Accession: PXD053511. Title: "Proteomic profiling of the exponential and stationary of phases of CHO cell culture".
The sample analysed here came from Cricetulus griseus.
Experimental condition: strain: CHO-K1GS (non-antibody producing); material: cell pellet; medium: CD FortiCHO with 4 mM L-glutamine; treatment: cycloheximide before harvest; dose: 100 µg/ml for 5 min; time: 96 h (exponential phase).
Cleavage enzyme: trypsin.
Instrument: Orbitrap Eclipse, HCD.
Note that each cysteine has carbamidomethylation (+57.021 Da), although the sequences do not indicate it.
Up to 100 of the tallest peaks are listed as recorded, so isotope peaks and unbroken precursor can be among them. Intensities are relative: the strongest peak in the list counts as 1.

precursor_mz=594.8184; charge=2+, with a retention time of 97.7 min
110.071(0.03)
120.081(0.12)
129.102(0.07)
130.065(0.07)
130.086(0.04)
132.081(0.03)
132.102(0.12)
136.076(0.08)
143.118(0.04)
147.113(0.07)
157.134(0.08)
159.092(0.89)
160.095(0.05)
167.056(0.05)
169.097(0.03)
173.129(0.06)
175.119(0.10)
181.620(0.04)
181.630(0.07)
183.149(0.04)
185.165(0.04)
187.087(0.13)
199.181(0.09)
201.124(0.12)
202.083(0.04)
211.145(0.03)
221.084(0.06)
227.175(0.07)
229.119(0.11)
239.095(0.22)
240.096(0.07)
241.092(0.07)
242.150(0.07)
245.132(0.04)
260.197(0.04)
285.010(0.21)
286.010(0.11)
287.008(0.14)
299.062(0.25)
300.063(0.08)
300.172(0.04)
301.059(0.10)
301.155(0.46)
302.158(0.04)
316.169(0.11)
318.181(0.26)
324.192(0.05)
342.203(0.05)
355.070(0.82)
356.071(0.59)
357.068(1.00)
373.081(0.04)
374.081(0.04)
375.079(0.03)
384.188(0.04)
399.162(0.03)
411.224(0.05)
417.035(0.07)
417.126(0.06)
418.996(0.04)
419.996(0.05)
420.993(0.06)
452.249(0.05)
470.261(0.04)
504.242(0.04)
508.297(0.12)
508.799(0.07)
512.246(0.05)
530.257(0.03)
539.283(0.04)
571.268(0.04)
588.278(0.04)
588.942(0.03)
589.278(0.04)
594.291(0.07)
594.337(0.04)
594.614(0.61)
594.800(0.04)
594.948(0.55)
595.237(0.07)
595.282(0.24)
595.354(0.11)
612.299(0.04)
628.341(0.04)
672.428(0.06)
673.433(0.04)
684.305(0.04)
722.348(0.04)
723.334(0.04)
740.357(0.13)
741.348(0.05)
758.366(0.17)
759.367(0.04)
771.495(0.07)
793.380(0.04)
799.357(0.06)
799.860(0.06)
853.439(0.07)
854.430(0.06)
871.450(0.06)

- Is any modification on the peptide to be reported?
  No modification to report.

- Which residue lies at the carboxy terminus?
  Residue: leucine or isoleucine (L/I).

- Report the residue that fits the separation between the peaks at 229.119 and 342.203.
  Gap of 113.084 observed, consistent with residue mass 113.084 for leucine or isoleucine (L/I).

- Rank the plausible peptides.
  EVIQSNSLWL - 0.99

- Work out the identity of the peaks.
  imm. W at 159.092, y(2) at 318.181, b(7) at 758.366, b(7)-H2O at 740.357, a(2) at 201.124, y(1) at 132.102, b(2) at 229.119, b(8)-H2O at 853.439, b(8) at 871.450, b(8)-NH3 at 854.430, imm. W isotope at 160.095, b(3)-H2O at 324.192, b(4)-H2O at 452.249, b(7)-NH3 at 741.348, b(3) at 342.203, y(2)-H2O at 300.172, b(4) at 470.261, b(7) isotope at 759.367, b(5)-H2O at 539.283